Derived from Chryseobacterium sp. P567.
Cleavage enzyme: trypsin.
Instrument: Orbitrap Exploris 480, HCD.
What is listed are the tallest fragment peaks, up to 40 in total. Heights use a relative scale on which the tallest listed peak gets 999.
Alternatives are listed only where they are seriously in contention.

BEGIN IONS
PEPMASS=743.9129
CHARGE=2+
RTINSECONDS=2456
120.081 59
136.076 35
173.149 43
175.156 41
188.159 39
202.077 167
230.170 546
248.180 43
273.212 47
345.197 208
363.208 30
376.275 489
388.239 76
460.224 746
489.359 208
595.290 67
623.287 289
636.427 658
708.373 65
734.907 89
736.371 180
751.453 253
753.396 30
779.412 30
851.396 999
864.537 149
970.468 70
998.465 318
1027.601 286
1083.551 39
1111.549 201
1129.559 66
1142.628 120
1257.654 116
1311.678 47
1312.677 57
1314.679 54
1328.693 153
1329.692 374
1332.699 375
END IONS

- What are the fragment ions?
  y1: 376.275
y2: 489.359
y3: 636.427
y4: 751.453
y5: 864.537
y6: 1027.601
y7: 1142.628
b1: 345.197
b2: 460.224
b3: 623.287
b4: 736.371
b5: 851.396
b6: 998.465
b7: 1111.549
a3: 595.290
a4: 708.373
a6: 970.468
a7: 1083.551
prec-H2O 2+: 734.907
F immonium: 120.081
Y immonium: 136.076
cleaved tag: 230.170

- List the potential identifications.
  (+229.16)-DDYLDFLK(+229.16)
Confidence in the match: confident

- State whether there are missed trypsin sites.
  It has none.

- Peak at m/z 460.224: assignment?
  What appears at m/z 460.224 is b2, namely the first 2 residues (DD), charge 1+.